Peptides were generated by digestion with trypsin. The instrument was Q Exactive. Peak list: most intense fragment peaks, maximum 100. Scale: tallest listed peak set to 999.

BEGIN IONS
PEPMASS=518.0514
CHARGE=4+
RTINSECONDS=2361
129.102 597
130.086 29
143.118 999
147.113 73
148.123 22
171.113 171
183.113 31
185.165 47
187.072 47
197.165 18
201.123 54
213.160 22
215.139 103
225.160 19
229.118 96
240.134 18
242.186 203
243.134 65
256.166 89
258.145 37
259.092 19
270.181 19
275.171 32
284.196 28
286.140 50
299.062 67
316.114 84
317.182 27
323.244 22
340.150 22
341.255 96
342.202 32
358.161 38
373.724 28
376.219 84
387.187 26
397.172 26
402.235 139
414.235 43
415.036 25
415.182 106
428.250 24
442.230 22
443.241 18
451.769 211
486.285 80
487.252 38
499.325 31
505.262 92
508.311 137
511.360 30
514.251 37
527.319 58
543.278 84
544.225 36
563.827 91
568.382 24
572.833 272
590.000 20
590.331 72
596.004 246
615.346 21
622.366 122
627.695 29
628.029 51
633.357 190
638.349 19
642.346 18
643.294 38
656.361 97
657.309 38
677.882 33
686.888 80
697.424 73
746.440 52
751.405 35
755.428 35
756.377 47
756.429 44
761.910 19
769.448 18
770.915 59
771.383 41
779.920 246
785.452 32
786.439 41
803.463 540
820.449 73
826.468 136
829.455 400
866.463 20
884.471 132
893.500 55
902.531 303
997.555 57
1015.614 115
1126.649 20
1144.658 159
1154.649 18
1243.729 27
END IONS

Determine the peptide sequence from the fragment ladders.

From precursor m/z 518.0514 and charge 4+, the neutral mass comes to 2068.176 Da.

y ions, from the C-terminus, starting at water plus a proton (19.018):
y1 147.113: +128.095 = K
y2 275.171: +128.058 = Q
y3 376.219: +101.048 = T
y4 505.262: +129.043 = E
y5 633.357: +128.095 = K
y6 746.440: +113.083 = L/I
y7 803.463: +57.023 = G
y8 902.531: +99.068 = V
y9 1015.614: +113.083 = L/I
y10 1144.658: +129.044 = E
y11 1243.729: +99.071 = V
MH+ exceeds the last y ion by 825.45, corresponding to a gap that this step does not resolve

b series read N-terminus first; origin at a proton (1.007):
b2 171.113: +170.106 = maybe A + V, or G + L/I; order not shown
b3 284.196: +113.083 = L/I
b5 511.360: +227.164 = maybe K + V; order not shown
b6 568.382: +57.022 = G
b7 697.424: +129.042 = E
b8 826.468: +129.044 = E

Result: [170.106]L[227.164]GEEVELVGLKETQK, incomplete where a mass is shown. Any L could be I.

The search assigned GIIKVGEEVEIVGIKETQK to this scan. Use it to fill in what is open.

170.106 Da is GI, whose residues add up to 170.106.
227.164 Da is KV, whose residues add up to 227.163.
Whole peptide: calculated 2068.178 Da, measured 2068.176.

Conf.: 0.99
Peak annotations:
129.102: y1-H2O
130.086: y1-NH3
143.118: a2
147.113: y1
171.113: b2
185.165: int(IV-CO)
187.072: int(GE)
201.123: int(EV-CO)
213.160: int(IV)
215.139: int(EI-CO)
229.118: int(EV)
242.186: int(IK)
243.134: int(EI)
258.145: y2-NH3
259.092: int(EE)
270.181: int(IVG)
275.171: y2
284.196: b3
286.140: int(VGE)
316.114: int(GEE)
317.182: y5^2
340.150: int(EEV-H2O)
341.255: int(IKV)
342.202: int(VEI)
358.161: int(EEV)
373.724: y6^2
376.219: y3
402.235: y7^2
414.235: int(KVGE)
415.182: int(VGEE)
428.250: int(GIKE)
451.769: y8^2
487.252: y4-H2O
505.262: y4
508.311: y9^2
511.360: b5
563.827: y10-H2O^2
568.382: b6
572.833: y10^2
596.004: y16^3
615.346: y5-H2O
622.366: y11^2
633.357: y5
677.882: y12-H2O^2
686.888: y12^2
697.424: b7
746.440: y6
751.405: y13^2
770.915: y14-H2O^2
779.920: y14^2
785.452: y7-H2O
786.439: y7-NH3
803.463: y7
820.449: y15-H2O^2
826.468: b8
829.455: y15^2
893.500: y16^2
902.531: y8
1015.614: y9
1126.649: y10-H2O
1144.658: y10
1243.729: y11